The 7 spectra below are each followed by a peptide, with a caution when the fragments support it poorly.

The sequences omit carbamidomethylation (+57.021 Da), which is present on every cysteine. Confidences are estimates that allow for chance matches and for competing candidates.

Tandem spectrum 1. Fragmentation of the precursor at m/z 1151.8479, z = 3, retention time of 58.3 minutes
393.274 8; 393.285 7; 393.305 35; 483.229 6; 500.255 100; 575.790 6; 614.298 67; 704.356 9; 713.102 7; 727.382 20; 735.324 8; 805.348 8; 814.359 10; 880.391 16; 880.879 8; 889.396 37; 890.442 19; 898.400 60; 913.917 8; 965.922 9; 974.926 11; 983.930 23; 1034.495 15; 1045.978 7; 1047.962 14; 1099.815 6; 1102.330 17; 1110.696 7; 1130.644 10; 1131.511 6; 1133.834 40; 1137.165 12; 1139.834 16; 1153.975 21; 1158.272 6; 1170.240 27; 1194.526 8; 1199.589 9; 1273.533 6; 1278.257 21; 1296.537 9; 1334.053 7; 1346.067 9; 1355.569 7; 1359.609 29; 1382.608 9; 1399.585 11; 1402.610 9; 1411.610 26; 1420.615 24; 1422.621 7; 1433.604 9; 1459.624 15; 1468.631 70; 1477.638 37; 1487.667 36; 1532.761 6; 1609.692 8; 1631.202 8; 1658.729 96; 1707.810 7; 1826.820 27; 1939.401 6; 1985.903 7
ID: unknown

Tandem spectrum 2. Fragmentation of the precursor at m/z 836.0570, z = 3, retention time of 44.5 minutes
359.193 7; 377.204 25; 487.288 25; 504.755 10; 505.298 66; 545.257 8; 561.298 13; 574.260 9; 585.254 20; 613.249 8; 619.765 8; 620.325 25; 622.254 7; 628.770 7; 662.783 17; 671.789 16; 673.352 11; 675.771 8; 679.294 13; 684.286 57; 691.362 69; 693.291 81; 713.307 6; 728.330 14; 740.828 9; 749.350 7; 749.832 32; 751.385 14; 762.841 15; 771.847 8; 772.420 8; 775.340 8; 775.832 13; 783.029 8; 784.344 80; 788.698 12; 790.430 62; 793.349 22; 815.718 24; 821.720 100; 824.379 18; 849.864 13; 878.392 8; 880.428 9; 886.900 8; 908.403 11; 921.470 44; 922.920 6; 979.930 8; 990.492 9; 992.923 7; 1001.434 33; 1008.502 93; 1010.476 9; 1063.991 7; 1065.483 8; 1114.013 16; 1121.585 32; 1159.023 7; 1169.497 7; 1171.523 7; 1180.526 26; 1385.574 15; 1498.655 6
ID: [Carbamyl]-VHTVRDEECSELSMVADKTEK (85%)
Modified residues: carbamylation on the N-terminus; Elemental formula: C101H168N30O40S2; Bonds covered: 16 of 20
Fragment matches:
m/z 1008.502: y9
m/z 693.291: b11^2
m/z 784.344: b13-18^2
m/z 691.362: y6
m/z 505.298: y4
m/z 790.430: y7
m/z 684.286: b11-18^2
m/z 921.470: y8
m/z 1001.434: b17^2
m/z 1121.585: y10
m/z 749.832: b12^2
m/z 1180.526: b20^2
m/z 620.325: y5
m/z 487.288: y4-18
m/z 377.204: y3
m/z 793.349: b13^2
m/z 585.254: b9^2
m/z 1114.013: y19^2
m/z 1385.574: b11
m/z 751.385: b6
m/z 849.864: b14-18^2
m/z 561.298: y10^2
m/z 788.698: y20^3
m/z 673.352: y6-18
m/z 908.403: b15^2
m/z 504.755: y9^2
m/z 990.492: y9-18
m/z 880.428: b7
m/z 740.828: b12-18^2
m/z 772.420: y7-18
m/z 619.765: b10-18^2
m/z 878.392: y15^2
m/z 1065.483: b18^2
m/z 992.923: b17-17^2
m/z 628.770: b10^2
m/z 1171.523: b20-18^2
m/z 1169.497: b9
m/z 359.193: y3-18
m/z 749.350: y13^2
m/z 1498.655: b12

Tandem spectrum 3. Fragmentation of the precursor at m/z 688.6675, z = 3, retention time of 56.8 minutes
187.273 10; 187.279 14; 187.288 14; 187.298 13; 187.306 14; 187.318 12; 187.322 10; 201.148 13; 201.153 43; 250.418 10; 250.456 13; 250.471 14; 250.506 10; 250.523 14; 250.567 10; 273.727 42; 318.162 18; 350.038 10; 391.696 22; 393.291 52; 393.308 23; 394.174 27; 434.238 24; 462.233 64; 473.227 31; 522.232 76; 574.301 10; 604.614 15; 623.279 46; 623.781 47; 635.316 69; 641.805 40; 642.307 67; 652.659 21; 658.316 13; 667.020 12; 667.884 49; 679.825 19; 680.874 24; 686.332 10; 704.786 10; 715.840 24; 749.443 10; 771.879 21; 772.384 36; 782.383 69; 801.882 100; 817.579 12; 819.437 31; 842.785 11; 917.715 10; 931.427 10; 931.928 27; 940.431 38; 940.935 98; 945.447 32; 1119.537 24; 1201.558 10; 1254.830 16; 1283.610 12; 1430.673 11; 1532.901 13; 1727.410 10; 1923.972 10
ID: AIGGYPFLN[Deamidated]GQYFIQCSK (85%); else AIGGYPFLNGQ[Deamidated]YFIQCSK (10%)
The fragments leave the site open.
Modified residues: deamidation on N9; Elemental formula: C96H138N22O27S; Bonds covered: 9 of 17; From protein: Napsin-A (Napsa, O09043)
Fragment matches (best match):
m/z 801.882: y13^2
m/z 522.232: y4
m/z 782.383: y6
m/z 635.316: y5
m/z 462.233: b5
m/z 623.781: y10^2 M+1
m/z 623.279: y10^2
m/z 940.431: y16^2
m/z 945.447: y7
m/z 819.437: b8
m/z 473.227: y7^2
m/z 394.174: y3
m/z 931.928: y16-17^2
m/z 1119.537: b11
m/z 434.238: a5
m/z 391.696: y6^2
m/z 679.825: y11^2
m/z 318.162: y5^2
m/z 658.316: internal-PFLN[Deamidated]GQ
m/z 931.427: y16-18^2

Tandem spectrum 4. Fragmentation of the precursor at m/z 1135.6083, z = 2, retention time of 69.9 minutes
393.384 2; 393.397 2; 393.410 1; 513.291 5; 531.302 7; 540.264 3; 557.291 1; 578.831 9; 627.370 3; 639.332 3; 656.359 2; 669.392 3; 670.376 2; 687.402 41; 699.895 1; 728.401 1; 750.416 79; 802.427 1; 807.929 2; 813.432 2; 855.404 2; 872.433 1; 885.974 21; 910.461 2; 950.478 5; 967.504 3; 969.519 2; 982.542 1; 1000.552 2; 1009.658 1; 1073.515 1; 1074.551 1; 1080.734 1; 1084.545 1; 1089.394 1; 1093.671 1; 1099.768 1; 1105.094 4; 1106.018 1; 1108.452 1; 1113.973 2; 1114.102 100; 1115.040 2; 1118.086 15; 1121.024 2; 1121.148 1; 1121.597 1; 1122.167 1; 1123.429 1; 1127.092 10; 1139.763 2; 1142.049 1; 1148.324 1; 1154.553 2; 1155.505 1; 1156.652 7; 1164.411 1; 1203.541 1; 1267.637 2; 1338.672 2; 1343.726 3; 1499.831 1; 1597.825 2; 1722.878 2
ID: no reliable match

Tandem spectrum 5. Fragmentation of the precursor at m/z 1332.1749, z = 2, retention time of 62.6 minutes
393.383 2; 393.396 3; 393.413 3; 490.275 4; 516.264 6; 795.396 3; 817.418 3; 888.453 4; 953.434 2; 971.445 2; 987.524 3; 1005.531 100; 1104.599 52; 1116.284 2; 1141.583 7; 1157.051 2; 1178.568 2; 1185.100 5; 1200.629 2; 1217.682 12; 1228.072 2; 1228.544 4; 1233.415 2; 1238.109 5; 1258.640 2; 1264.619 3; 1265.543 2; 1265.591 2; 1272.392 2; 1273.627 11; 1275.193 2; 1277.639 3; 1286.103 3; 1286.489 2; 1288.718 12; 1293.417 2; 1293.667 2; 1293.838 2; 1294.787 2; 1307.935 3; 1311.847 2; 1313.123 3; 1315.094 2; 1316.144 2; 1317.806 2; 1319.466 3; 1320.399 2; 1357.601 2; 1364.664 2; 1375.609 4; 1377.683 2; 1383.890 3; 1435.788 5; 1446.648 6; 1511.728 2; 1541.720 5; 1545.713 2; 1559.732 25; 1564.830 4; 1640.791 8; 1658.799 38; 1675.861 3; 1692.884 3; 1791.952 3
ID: FFSPYTEVQEFAIVPLHAAPTEAV (99%)
Modified residues: none; Elemental formula: C127H183N27O36; Bonds covered: 15 of 23; From protein: Deoxyribonuclease-1 (Dnase1, P49183); Peptide ends: one end was not made by the enzyme
Fragment matches:
m/z 1005.531: y10
m/z 1104.599: y11
m/z 1658.799: b14
m/z 1559.732: b13
m/z 1288.718: y13
m/z 1217.682: y12
m/z 1273.627: b23^2
m/z 1640.791: b14-18
m/z 1141.583: y21^2
m/z 1446.648: b12
m/z 516.264: y5
m/z 1435.788: y14
m/z 1541.720: b13-18
m/z 1185.100: y22^2
m/z 1238.109: b22^2
m/z 1564.830: y15
m/z 1375.609: b11
m/z 1228.544: b10
m/z 490.275: internal-PLHAA
m/z 987.524: y10-18
m/z 795.396: y8
m/z 1791.952: y17
m/z 1264.619: b23-18^2
m/z 1692.884: y16
m/z 1675.861: y16-17
m/z 1258.640: y23^2
m/z 1357.601: b11-18
m/z 953.434: b8-18
m/z 971.445: b8

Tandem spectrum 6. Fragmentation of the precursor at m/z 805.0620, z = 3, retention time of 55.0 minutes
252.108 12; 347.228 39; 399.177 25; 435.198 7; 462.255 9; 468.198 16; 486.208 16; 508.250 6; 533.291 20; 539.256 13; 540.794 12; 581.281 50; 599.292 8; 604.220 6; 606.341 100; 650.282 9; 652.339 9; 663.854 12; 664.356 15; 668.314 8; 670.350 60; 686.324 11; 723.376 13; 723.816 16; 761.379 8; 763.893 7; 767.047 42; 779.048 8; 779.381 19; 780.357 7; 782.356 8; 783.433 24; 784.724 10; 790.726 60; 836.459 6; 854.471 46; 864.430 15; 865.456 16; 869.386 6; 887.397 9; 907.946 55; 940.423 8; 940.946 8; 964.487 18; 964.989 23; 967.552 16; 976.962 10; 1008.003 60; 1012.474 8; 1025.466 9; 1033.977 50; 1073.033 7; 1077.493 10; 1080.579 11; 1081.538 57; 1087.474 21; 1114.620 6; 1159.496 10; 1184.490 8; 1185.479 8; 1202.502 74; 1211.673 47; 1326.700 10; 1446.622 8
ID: [Carbamyl]-AHFSISNSAEDPFIAIHADSKL (75%)
Fragment matches:
m/z 606.341: y11^2
m/z 1202.502: b11
m/z 1008.003: y19^2
m/z 670.350: y6
m/z 1081.538: y20^2
m/z 907.946: y17^2
m/z 581.281: b5-18
m/z 1033.977: b19^2
m/z 1211.673: y11
m/z 854.471: y8
m/z 767.047: y21^3
m/z 347.228: y3
m/z 399.177: b3
m/z 783.433: y7
m/z 964.989: y18^2 M+1
m/z 1087.474: b10
m/z 533.291: y5
m/z 964.487: y18^2
m/z 468.198: b4-18
m/z 723.816: b13^2
m/z 486.208: b4
m/z 967.552: y9
m/z 664.356: y12^2 M+1
m/z 864.430: y16^2
m/z 252.108: b2
m/z 663.854: y12^2
m/z 686.324: b6
m/z 1326.700: y12
m/z 1077.493: b20^2
m/z 462.255: y4
m/z 887.397: b8
m/z 1025.466: b19-17^2
m/z 652.339: y6-18
m/z 650.282: b12^2
m/z 940.423: b9-18
m/z 1446.622: b13
m/z 599.292: b5
m/z 668.314: b6-18
m/z 782.356: b7-18
m/z 940.946: b17^2
m/z 1184.490: b11-18
m/z 1185.479: b11-17
m/z 763.893: y14^2
m/z 780.357: b14^2
m/z 1073.033: y20-17^2
m/z 435.198: b8-18^2
m/z 836.459: y8-18
m/z 869.386: b8-18
m/z 1114.620: y10

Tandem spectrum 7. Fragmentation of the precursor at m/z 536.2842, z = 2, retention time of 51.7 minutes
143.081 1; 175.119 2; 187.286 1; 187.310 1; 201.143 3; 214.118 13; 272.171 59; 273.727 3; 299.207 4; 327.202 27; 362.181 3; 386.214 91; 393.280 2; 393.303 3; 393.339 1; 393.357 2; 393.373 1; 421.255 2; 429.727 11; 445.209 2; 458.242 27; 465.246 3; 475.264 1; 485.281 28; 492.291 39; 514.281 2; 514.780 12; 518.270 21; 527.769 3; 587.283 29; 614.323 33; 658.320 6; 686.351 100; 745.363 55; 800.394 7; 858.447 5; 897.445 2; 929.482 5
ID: [Carbamyl]-GLLCPAEIR (20%); else AAAASGGSRAPR (5%)
More than one peptide fits the precursor and some of the fragments.
Fragment matches (best match):
m/z 745.363: y6
m/z 327.202: b3
m/z 214.118: b2
m/z 429.727: y7^2
m/z 858.447: y7
m/z 299.207: a3
m/z 527.769: prec-17^2
m/z 897.445: b8
m/z 175.119: y1

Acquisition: organism=Mus musculus. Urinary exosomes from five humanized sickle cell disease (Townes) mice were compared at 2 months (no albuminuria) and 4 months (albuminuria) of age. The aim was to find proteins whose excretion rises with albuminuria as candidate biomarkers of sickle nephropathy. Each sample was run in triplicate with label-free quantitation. Protein cleavage by trypsin. Fragment spectra were generated by CID and measured on LTQ Orbitrap.